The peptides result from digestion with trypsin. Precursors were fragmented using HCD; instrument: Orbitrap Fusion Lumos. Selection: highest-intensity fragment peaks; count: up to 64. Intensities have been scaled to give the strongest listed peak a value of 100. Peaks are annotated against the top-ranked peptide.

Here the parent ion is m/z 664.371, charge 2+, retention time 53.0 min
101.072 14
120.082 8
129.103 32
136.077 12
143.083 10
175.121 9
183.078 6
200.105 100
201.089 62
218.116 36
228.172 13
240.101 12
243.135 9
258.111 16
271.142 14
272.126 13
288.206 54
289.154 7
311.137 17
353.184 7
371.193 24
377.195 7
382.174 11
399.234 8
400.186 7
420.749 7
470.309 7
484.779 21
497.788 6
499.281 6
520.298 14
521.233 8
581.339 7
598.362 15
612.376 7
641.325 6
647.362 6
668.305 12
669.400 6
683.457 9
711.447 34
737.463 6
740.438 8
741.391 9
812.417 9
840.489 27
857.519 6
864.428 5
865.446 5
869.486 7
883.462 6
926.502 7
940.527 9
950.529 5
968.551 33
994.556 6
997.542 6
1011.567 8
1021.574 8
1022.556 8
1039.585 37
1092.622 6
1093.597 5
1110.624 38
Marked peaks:
218.116 y2 +QA
289.154 y3 +A
228.172 b2 +VK
598.362 b5 +LEQ
711.447 b6 +I
840.489 b7 +E
420.749 b7++
968.551 b8 +Q
484.779 b8++
1039.585 b9 +A
520.298 b9++
1110.624 b10 +A
200.105 y2-H2O
201.089 y2-NH3
271.142 y3-H2O
272.126 y3-NH3
581.339 b5-NH3
1021.574 b9-H2O
1022.556 b9-NH3
1092.622 b10-H2O
1093.597 b10-NH3
143.083 int(AA)
240.101 int(EQ-H2O)
243.135 int(LE)
258.111 int(EQ)
353.184 int(LEQ-H2O)
371.193 int(LEQ)
400.186 int(EQAA)
101.072 immonium Q
Hits:
#1 VKLEQIEQAAQA (near certain, 99%)
Formula: C57H98N16O20; Intensity explained: 64%; Peptide ends: one end was not made by the enzyme